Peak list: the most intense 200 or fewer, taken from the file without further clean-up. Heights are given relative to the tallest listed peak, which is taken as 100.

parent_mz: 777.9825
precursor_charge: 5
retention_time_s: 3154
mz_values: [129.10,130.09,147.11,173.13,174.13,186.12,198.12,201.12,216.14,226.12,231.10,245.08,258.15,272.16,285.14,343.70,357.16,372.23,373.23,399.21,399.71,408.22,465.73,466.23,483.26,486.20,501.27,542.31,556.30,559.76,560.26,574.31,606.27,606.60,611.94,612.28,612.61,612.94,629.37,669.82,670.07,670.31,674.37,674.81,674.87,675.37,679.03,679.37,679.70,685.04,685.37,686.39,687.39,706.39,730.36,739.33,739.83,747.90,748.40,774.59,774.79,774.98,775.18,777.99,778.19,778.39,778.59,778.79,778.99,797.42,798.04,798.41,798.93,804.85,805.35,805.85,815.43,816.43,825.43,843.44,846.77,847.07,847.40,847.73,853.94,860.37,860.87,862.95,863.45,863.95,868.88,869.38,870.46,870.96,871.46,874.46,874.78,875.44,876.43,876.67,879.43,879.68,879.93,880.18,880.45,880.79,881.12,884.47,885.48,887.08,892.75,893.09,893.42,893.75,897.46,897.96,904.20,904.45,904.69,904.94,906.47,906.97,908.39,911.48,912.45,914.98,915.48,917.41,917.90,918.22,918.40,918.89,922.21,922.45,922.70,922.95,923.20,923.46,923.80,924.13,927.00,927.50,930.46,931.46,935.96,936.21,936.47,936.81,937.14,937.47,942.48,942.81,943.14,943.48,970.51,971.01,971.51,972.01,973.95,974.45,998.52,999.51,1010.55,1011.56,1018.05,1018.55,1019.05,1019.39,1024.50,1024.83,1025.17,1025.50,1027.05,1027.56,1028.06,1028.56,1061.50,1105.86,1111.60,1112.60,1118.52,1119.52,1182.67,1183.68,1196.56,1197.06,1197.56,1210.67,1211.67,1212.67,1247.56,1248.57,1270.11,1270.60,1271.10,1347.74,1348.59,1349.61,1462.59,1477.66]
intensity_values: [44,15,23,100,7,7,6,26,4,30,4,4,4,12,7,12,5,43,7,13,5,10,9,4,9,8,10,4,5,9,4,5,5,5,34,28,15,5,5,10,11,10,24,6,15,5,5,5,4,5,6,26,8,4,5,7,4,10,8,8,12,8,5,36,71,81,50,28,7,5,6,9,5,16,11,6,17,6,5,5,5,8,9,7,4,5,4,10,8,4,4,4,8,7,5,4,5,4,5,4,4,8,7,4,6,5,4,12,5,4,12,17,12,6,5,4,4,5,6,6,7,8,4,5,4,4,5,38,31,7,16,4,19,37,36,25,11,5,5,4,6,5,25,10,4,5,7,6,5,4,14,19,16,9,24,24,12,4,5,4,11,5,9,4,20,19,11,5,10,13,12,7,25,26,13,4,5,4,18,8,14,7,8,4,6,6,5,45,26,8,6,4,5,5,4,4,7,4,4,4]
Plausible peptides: {"SIAIMRPN(deam)NLVHFTESKLPQMETEGMDEGKEPQK": "85%", "SIAIMRPNN(deam)LVHFTESKLPQMETEGMDEGKEPQK": "5%"}
Mods: deamidation on N8
Chemical formula: C166H269N45O56S3
Observed mass: 3884.876 Da
Residues the ladder does not order: S1-I2, I4-N8, T14-E15, P32-Q33
Matched peaks, assuming the first: y1+ = 147.11, y3+ = 372.23, y4+ = 501.27, y5+ = 629.37, y6+ = 686.39, y6++ = 343.70, y7+ = 815.43, y7++ = 408.22, y8+ = 930.46, y8++ = 465.73, y9+ = 1061.50, y10+ = 1118.52, y10++ = 559.76, y11+ = 1247.56, y12++ = 674.81, y13+ = 1477.66, y13++ = 739.33, y14++ = 804.85, y15++ = 868.88, y16++ = 917.41, y16+++ = 611.94, y17++ = 973.95, y21++ = 1196.56, y21+++ = 798.04, y22+++ = 847.07, y23+++ = 892.75, b2+ = 201.12, b3+ = 272.16, b8+ = 884.47, b9+ = 998.52, b10+ = 1111.60, b10++ = 556.30, b11+ = 1210.67, b12+ = 1347.74, b12++ = 674.37, b13++ = 747.90, b15++ = 862.95, b16++ = 906.47, b17++ = 970.51, b18++ = 1027.05, b18+++ = 685.04, b22+++ = 846.77, b23+++ = 880.45, b25+++ = 942.48, b27+++ = 1024.50, y1-H2O+ = 129.10, y1-NH3+ = 130.09, y2-NH3+ = 258.15, y4-H2O+ = 483.26, y7-H2O+ = 797.42, y7-H2O++ = 399.21, y8-H2O+ = 912.45, y15-NH3++ = 860.37, b15-H2O++ = 853.94, b16-H2O++ = 897.46, b18-H2O++ = 1018.05, a2+ = 173.13, a11+ = 1182.67, parent-NH3^5 = 774.59, parent^5 = 777.99, internal-GK = 186.12, internal-PQ-CO = 198.12, internal-SK = 216.14, internal-PQ = 226.12, internal-TE = 231.10, internal-DE = 245.08, internal-HF = 285.14, internal-PQM = 357.16, internal-PQME = 486.20, a2+ M+1 = 174.13, y3+ M+1 = 373.23, y7-H2O++ M+1 = 399.71, y8++ M+1 = 466.23, y10++ M+1 = 560.26, y16+++ M+1 = 612.28, y16+++ M+2 = 612.61, y16+++ M+3 = 612.94, b12++ M+1 = 674.87, b12++ M+2 = 675.37, b18+++ M+1 = 685.37, y6+ M+1 = 687.39, y13++ M+1 = 739.83, b13++ M+1 = 748.40, parent-NH3^5 M+1 = 774.79, parent-NH3^5 M+2 = 774.98, parent-NH3^5 M+3 = 775.18, parent^5 M+1 = 778.19, parent^5 M+2 = 778.39, parent^5 M+3 = 778.59, y14++ M+1 = 805.35, y14++ M+2 = 805.85, y7+ M+1 = 816.43, y22+++ M+1 = 847.40, y22+++ M+2 = 847.73, y15-NH3++ M+1 = 860.87, b15++ M+1 = 863.45, b15++ M+2 = 863.95, y15++ M+1 = 869.38, b23+++ M+1 = 880.79, b23+++ M+2 = 881.12, b8+ M+1 = 885.48, y23+++ M+1 = 893.09, y23+++ M+2 = 893.42, y23+++ M+3 = 893.75, b16-H2O++ M+1 = 897.96, b16++ M+1 = 906.97, y16++ M+1 = 917.90, y16++ M+2 = 918.40, y16++ M+3 = 918.89, y8+ M+1 = 931.46, b25+++ M+1 = 942.81, b25+++ M+2 = 943.14, b25+++ M+3 = 943.48, b17++ M+1 = 971.01, b17++ M+2 = 971.51, b17++ M+3 = 972.01, y17++ M+1 = 974.45, b9+ M+1 = 999.51, b18-H2O++ M+1 = 1018.55, b18-H2O++ M+2 = 1019.05, b27+++ M+1 = 1024.83, b27+++ M+2 = 1025.17, b27+++ M+3 = 1025.50, b18++ M+1 = 1027.56, b18++ M+2 = 1028.06, b18++ M+3 = 1028.56, b10+ M+1 = 1112.60, y10+ M+1 = 1119.52, a11+ M+1 = 1183.68, y21++ M+1 = 1197.06, y21++ M+2 = 1197.56, b11+ M+1 = 1211.67, b11+ M+2 = 1212.67, y11+ M+1 = 1248.57

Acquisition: Cleavage enzyme: trypsin. Fragmentation was carried out by HCD, with Orbitrap Exploris 480 as the instrument.